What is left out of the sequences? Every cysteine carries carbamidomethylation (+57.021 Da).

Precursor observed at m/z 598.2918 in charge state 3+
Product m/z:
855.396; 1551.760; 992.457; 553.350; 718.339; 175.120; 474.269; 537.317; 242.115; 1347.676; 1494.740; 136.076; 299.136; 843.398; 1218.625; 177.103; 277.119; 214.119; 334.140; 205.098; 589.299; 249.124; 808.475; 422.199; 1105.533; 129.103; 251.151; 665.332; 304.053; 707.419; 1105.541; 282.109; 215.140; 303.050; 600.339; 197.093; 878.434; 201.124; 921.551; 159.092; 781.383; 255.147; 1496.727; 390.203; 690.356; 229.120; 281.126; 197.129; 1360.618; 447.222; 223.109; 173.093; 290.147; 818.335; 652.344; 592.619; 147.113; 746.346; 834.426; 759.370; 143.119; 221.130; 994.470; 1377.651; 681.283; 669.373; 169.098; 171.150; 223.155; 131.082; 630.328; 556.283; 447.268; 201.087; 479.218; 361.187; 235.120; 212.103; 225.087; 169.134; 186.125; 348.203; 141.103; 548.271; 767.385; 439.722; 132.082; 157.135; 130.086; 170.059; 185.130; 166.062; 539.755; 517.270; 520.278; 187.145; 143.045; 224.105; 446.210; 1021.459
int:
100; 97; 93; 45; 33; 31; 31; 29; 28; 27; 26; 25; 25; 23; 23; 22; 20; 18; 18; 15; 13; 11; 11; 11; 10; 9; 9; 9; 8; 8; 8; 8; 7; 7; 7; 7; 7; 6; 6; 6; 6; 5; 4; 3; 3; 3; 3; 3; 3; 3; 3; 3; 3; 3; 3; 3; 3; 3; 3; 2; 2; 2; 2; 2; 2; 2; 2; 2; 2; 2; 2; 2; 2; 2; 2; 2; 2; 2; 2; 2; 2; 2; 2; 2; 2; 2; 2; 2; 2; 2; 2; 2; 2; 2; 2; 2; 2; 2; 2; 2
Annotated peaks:
m/z 175.120: y1 +R
m/z 290.147: y2 +D
m/z 361.187: y3 +A
m/z 474.269: y4 +L
m/z 589.299: y5 +D
m/z 718.339: y6 +E
m/z 855.396: y7 +H
m/z 992.457: y8 +H
m/z 1105.541: y9 +L
m/z 1218.625: y10 +L
m/z 1347.676: y11 +E
m/z 1494.740: y12 +F
m/z 1551.760: y13 +G
m/z 143.045: b1 +[+27.9949]-N
m/z 242.115: b2 +V
m/z 299.136: b3 +G
m/z 665.332: y11-H2O++
m/z 767.385: y13-H2O++
m/z 224.105: b2-H2O
m/z 225.087: b2-NH3
m/z 281.126: b3-H2O
m/z 282.109: b3-NH3
m/z 214.119: a2
m/z 592.619: parent-NH3+++
m/z 157.135: internal-LA-CO
m/z 177.103: internal-GF-CO
m/z 185.130: internal-LA
m/z 201.124: internal-DL-CO
m/z 205.098: internal-GF
m/z 223.155: internal-LH-CO
m/z 229.120: internal-DL
m/z 249.124: internal-FE-CO
m/z 251.151: internal-LH
m/z 277.119: internal-FE
m/z 334.140: internal-GFE
m/z 390.203: internal-FEL
m/z 447.222: internal-GFEL
Possible sequences:
1) [+27.9949]-NVGFELLHHEDLADR, probability 80%
Measured neutral mass: 1791.854 Da

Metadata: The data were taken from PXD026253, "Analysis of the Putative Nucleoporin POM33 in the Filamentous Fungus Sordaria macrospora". Species: Sordaria macrospora. Sample conditions: material: mycelium; medium: biomalt maize medium (BMM), liquid; time: 3 days growth; extract: anti-TagRFP-T pulldown, in-gel tryptic digest. Peptides were generated by digestion with trypsin. The mass spectrometer was Q Exactive HF. Note that fragments of known charge are reported as if singly charged.